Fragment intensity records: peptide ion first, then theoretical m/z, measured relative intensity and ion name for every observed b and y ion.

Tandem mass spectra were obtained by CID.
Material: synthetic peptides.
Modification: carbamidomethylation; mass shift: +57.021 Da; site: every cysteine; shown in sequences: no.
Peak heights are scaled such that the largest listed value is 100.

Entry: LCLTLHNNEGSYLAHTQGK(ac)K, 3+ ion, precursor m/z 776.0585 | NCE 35
m/z:274.122 intensity:7 id:b2
m/z:317.218 intensity:6 id:y2
m/z:369.702 intensity:3 id:b6++
m/z:370.706 intensity:6 id:y6++
m/z:374.240 intensity:8 id:y3
m/z:387.206 intensity:8 id:b3
m/z:406.225 intensity:5 id:y7++
m/z:426.723 intensity:2 id:b7++
m/z:462.767 intensity:4 id:y8++
m/z:488.254 intensity:4 id:b4
m/z:502.298 intensity:8 id:y4
m/z:544.298 intensity:4 id:y9++
m/z:548.266 intensity:4 id:b9++
m/z:576.777 intensity:5 id:b10++
m/z:587.814 intensity:10 id:y10++
m/z:601.338 intensity:8 id:b5
m/z:603.346 intensity:27 id:y5
m/z:616.325 intensity:13 id:y11++
m/z:620.293 intensity:4 id:b11++
m/z:680.846 intensity:4 id:y12++
m/z:701.825 intensity:13 id:b12++
m/z:738.397 intensity:52 id:b6
m/z:740.405 intensity:57 id:y6
m/z:758.367 intensity:79 id:b13++
m/z:793.885 intensity:6 id:b14++
m/z:794.889 intensity:27 id:y14++
m/z:811.442 intensity:35 id:y7
m/z:852.440 intensity:5 id:b7
m/z:862.415 intensity:11 id:b15++
m/z:863.419 intensity:100 id:y15++
m/z:912.939 intensity:15 id:b16++
m/z:919.961 intensity:35 id:y16++
m/z:924.526 intensity:14 id:y8
m/z:966.483 intensity:10 id:b8
m/z:970.485 intensity:60 id:y17++
m/z:976.968 intensity:32 id:b17++
m/z:1005.479 intensity:19 id:b18++
m/z:1027.027 intensity:67 id:y18++
m/z:1087.589 intensity:9 id:y9
m/z:1090.531 intensity:43 id:b19++
m/z:1095.525 intensity:10 id:b9
m/z:1107.042 intensity:5 id:y19++
m/z:1152.547 intensity:4 id:b10
m/z:1174.621 intensity:4 id:y10
m/z:1231.643 intensity:6 id:y11
m/z:1239.579 intensity:5 id:b11
m/z:1402.642 intensity:4 id:b12
m/z:1474.729 intensity:2 id:y13
m/z:1515.726 intensity:3 id:b13
m/z:1586.763 intensity:4 id:b14
m/z:1588.771 intensity:2 id:y14

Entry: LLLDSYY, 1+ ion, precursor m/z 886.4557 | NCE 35
m/z:340.259 intensity:3 id:b3
m/z:345.145 intensity:4 id:y2
m/z:432.177 intensity:2 id:y3
m/z:455.286 intensity:15 id:b4
m/z:542.318 intensity:16 id:b5
m/z:547.203 intensity:6 id:y4
m/z:660.288 intensity:19 id:y5
m/z:705.382 intensity:100 id:b6
m/z:773.372 intensity:10 id:y6

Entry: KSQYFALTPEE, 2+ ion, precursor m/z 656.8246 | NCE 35
m/z:374.156 intensity:66 id:y3
m/z:475.203 intensity:41 id:y4
m/z:507.256 intensity:4 id:b4
m/z:583.298 intensity:6 id:b10++
m/z:588.288 intensity:4 id:y5
m/z:725.362 intensity:8 id:b6
m/z:806.393 intensity:4 id:y7
m/z:838.446 intensity:48 id:b7
m/z:939.493 intensity:100 id:b8
m/z:969.456 intensity:2 id:y8
m/z:1165.589 intensity:4 id:b10

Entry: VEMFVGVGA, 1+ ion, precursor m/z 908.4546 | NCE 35
m/z:402.235 intensity:3 id:y5
m/z:507.227 intensity:4 id:b4
m/z:549.303 intensity:3 id:y6
m/z:606.296 intensity:13 id:b5
m/z:663.317 intensity:20 id:b6
m/z:680.344 intensity:3 id:y7
m/z:762.385 intensity:100 id:b7
m/z:819.407 intensity:20 id:b8

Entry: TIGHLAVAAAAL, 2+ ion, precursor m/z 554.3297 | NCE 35
m/z:203.139 intensity:5 id:y2
m/z:215.139 intensity:1 id:b2
m/z:274.176 intensity:3 id:y3
m/z:345.213 intensity:3 id:y4
m/z:409.219 intensity:2 id:b4
m/z:416.250 intensity:6 id:y5
m/z:417.745 intensity:5 id:b9++
m/z:418.753 intensity:1 id:y9++
m/z:447.264 intensity:2 id:y10++
m/z:453.264 intensity:54 id:b10++
m/z:488.782 intensity:100 id:b11++
m/z:515.319 intensity:4 id:y6
m/z:522.303 intensity:5 id:b5
m/z:593.341 intensity:2 id:b6
m/z:692.409 intensity:7 id:b7
m/z:699.440 intensity:2 id:y8
m/z:763.446 intensity:7 id:b8
m/z:834.483 intensity:10 id:b9
m/z:893.520 intensity:3 id:y10
m/z:905.520 intensity:20 id:b10
m/z:976.557 intensity:4 id:b11

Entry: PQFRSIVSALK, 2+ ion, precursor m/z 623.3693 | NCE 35
m/z:226.119 intensity:10 id:b2
m/z:260.197 intensity:32 id:y2
m/z:331.234 intensity:13 id:y3
m/z:359.229 intensity:1 id:y7++
m/z:365.206 intensity:8 id:b6++
m/z:373.187 intensity:7 id:b3
m/z:414.740 intensity:23 id:b7++
m/z:418.266 intensity:30 id:y4
m/z:437.279 intensity:1 id:y8++
m/z:458.256 intensity:27 id:b8++
m/z:493.775 intensity:42 id:b9++
m/z:510.814 intensity:10 id:y9++
m/z:517.334 intensity:20 id:y5
m/z:529.288 intensity:25 id:b4
m/z:550.317 intensity:17 id:b10++
m/z:574.843 intensity:13 id:y10++
m/z:616.320 intensity:7 id:b5
m/z:630.419 intensity:6 id:y6
m/z:717.451 intensity:17 id:y7
m/z:729.404 intensity:15 id:b6
m/z:828.473 intensity:45 id:b7
m/z:873.552 intensity:7 id:y8
m/z:915.505 intensity:23 id:b8
m/z:986.542 intensity:97 id:b9
m/z:1020.620 intensity:11 id:y9
m/z:1099.626 intensity:100 id:b10
m/z:1148.679 intensity:1 id:y10

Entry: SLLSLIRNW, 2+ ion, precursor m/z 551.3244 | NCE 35
m/z:201.123 intensity:19 id:b2
m/z:205.097 intensity:22 id:y1
m/z:314.207 intensity:21 id:b3
m/z:319.140 intensity:29 id:y2
m/z:392.258 intensity:3 id:b7++
m/z:394.724 intensity:1 id:y6++
m/z:401.239 intensity:19 id:b4
m/z:449.279 intensity:12 id:b8++
m/z:451.266 intensity:45 id:y7++
m/z:475.241 intensity:70 id:y3
m/z:507.808 intensity:14 id:y8++
m/z:514.324 intensity:47 id:b5
m/z:588.325 intensity:100 id:y4
m/z:627.408 intensity:32 id:b6
m/z:701.409 intensity:26 id:y5
m/z:783.509 intensity:52 id:b7
m/z:788.441 intensity:64 id:y6
m/z:897.552 intensity:52 id:b8
m/z:901.525 intensity:36 id:y7

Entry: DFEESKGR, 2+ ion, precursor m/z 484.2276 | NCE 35
m/z:175.119 intensity:7 id:y1
m/z:224.137 intensity:2 id:y4++
m/z:232.140 intensity:9 id:y2
m/z:263.103 intensity:17 id:b2
m/z:288.659 intensity:1 id:y5++
m/z:353.180 intensity:15 id:y6++
m/z:360.235 intensity:8 id:y3
m/z:392.145 intensity:10 id:b3
m/z:426.714 intensity:100 id:y7++
m/z:447.267 intensity:31 id:y4
m/z:521.188 intensity:4 id:b4
m/z:576.310 intensity:39 id:y5
m/z:608.220 intensity:1 id:b5
m/z:705.353 intensity:37 id:y6
m/z:793.336 intensity:2 id:b7

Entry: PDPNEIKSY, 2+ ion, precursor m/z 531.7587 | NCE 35
m/z:182.081 intensity:8 id:y1
m/z:213.087 intensity:37 id:b2
m/z:269.113 intensity:18 id:y2
m/z:310.140 intensity:3 id:b3
m/z:397.208 intensity:20 id:y3
m/z:397.706 intensity:3 id:b7++
m/z:424.183 intensity:2 id:b4
m/z:425.719 intensity:66 id:y7++
m/z:441.222 intensity:12 id:b8++
m/z:483.232 intensity:7 id:y8++
m/z:510.292 intensity:19 id:y4
m/z:553.225 intensity:12 id:b5
m/z:639.335 intensity:5 id:y5
m/z:666.309 intensity:20 id:b6
m/z:753.378 intensity:4 id:y6
m/z:794.404 intensity:19 id:b7
m/z:850.430 intensity:100 id:y7
m/z:881.436 intensity:3 id:b8
m/z:965.457 intensity:5 id:y8

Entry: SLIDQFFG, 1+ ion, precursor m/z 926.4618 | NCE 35
m/z:314.207 intensity:2 id:b3
m/z:429.234 intensity:5 id:b4
m/z:498.235 intensity:4 id:y4
m/z:557.293 intensity:13 id:b5
m/z:613.262 intensity:7 id:y5
m/z:704.361 intensity:94 id:b6
m/z:726.346 intensity:10 id:y6
m/z:851.430 intensity:100 id:b7

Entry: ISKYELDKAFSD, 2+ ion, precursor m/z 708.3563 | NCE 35
m/z:221.077 intensity:11 id:y2
m/z:329.218 intensity:16 id:b3
m/z:368.145 intensity:5 id:y3
m/z:489.269 intensity:5 id:b8++
m/z:492.282 intensity:32 id:b4
m/z:524.787 intensity:16 id:b9++
m/z:544.251 intensity:11 id:y9++
m/z:567.277 intensity:42 id:y5
m/z:598.322 intensity:79 id:b10++
m/z:608.298 intensity:84 id:y10++
m/z:621.324 intensity:37 id:b5
m/z:641.838 intensity:95 id:b11++
m/z:651.814 intensity:58 id:y11++
m/z:682.304 intensity:47 id:y6
m/z:734.408 intensity:21 id:b6
m/z:795.388 intensity:37 id:y7
m/z:849.435 intensity:37 id:b7
m/z:924.431 intensity:53 id:y8
m/z:977.530 intensity:26 id:b8
m/z:1048.567 intensity:32 id:b9
m/z:1087.494 intensity:100 id:y9
m/z:1195.636 intensity:37 id:b10
m/z:1215.589 intensity:5 id:y10